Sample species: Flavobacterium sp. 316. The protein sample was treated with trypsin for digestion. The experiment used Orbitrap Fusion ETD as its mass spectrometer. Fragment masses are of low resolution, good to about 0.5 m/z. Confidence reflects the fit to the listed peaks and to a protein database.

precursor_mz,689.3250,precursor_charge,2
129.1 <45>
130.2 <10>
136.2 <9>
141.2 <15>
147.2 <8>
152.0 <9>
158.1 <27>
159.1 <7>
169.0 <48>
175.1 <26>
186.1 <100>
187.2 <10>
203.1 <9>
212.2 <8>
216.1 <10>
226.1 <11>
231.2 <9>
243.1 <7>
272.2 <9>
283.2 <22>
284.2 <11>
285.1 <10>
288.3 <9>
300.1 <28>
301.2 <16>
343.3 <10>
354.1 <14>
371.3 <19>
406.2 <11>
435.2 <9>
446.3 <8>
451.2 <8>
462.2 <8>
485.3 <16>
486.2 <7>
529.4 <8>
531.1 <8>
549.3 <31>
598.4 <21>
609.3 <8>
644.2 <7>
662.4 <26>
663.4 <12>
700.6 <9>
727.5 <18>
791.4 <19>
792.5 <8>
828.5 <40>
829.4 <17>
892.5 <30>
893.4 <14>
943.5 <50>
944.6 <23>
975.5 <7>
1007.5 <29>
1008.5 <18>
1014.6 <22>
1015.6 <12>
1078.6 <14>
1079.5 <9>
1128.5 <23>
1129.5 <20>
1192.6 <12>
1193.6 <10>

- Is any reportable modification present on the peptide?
  Yes. Present: oxidation on M10.

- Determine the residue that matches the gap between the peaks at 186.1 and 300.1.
  Observed difference: 114.0. Matching residue: asparagine (N). Residue mass: 114.0.

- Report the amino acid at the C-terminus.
  R = arginine.

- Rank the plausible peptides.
  GQNADTEINM[Oxidation]IR
Posterior probability: 99%

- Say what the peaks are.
  158.1 (a2 or y1-NH3), 169.0 (b2-NH3), 175.1 (y1), 186.1 (b2), 272.2 (a3), 283.2 (b3-NH3), 288.3 (y2), 300.1 (b3), 343.3 (a4), 354.1 (b4-NH3), 371.3 (b4), 435.2 (y3), 486.2 (b5), 549.3 (y4), 662.4 (y5), 663.4 (y5 iso1), 791.4 (y6), 792.5 (y6 iso1), 892.5 (y7), 893.4 (y7 iso1), 943.5 (b9), 944.6 (b9 iso1), 1007.5 (y8), 1008.5 (y8 iso1), 1078.6 (y9), 1079.5 (y9 iso1), 1192.6 (y10), 1193.6 (y10 iso1)

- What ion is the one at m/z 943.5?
  The m/z 943.5 peak is b9, meaning the first 9 residues (GQNADTEIN), charge 1+.

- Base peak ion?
  m/z: 186.1 | Ion: b2 | Description: the first 2 residues (GQ), charge 1+